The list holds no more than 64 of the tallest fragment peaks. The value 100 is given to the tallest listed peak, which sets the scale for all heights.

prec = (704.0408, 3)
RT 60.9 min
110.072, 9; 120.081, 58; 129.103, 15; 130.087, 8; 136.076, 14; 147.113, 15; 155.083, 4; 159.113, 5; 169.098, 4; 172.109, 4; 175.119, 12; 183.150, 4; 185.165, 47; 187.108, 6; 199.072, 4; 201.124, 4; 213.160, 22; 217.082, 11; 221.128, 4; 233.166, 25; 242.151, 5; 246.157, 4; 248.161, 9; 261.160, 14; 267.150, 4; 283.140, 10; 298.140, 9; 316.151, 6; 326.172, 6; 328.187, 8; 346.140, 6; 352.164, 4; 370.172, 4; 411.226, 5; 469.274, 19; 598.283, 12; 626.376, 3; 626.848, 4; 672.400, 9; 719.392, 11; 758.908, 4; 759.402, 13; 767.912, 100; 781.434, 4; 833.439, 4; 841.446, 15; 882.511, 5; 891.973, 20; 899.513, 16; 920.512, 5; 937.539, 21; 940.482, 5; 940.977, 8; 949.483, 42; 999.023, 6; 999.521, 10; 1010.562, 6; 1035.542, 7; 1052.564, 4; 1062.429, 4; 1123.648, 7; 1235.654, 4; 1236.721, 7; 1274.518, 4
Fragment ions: 175.119 is y1, 246.157 is y2, 937.539 is y8, 469.274 is y8²⁺, 1052.564 is y9, 626.848 is y11²⁺, 719.392 is y13²⁺, 767.912 is y14²⁺, 841.446 is y15²⁺, 891.973 is y16²⁺, 949.483 is y17²⁺, 999.023 is y18²⁺, 213.160 is b2, 328.187 is b3, 626.376 is y6-NH3, 920.512 is y8-NH3, 1035.542 is y9-NH3, 1235.654 is y11-NH3, 758.908 is y14-H2O²⁺, 759.402 is y14-NH3²⁺, 940.482 is y17-H2O²⁺, 940.977 is y17-NH3²⁺, 411.226 is b4-H2O, 185.165 is a2, 155.083 is internal-PG, 199.072 is internal-DT-H2O, 201.124 is internal-SI, 217.082 is internal-DT, 242.151 is internal-GAL, 283.140 is internal-PGQ, 298.140 is internal-VDT-H2O, 316.151 is internal-VDT, 352.164 is internal-FFG, 370.172 is internal-PGQS, 598.283 is internal-PGQSID, 120.081 is imm. F, 999.521 is y18²⁺+i
Top candidate: IVDTFPGQSIDFFGALRAR (uncertain, 50%); else LVDTFPGQSIDFFGALRAR (uncertain, 50%)
The I/L forms fit the peaks equally well.

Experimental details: Biological source: Triticum aestivum. Protoplasts harvested 16 h after transfection, lysed, immunoprecipitated on beads, glycine elution; SDS lysis, overnight trypsin digestion, C18 desalting; nanoLC (Easy nLC) Q Exactive LC-MS/MS, data-dependent acquisition. Experimental condition: material: protoplasts; genotype: transient expression of TaSGT1-GFP; treatment: bait TaSGT1-GFP; time: 16 h after transfection; extract: immunoprecipitation eluate. Proteolysis was carried out with trypsin. Peptide fragmentation: HCD.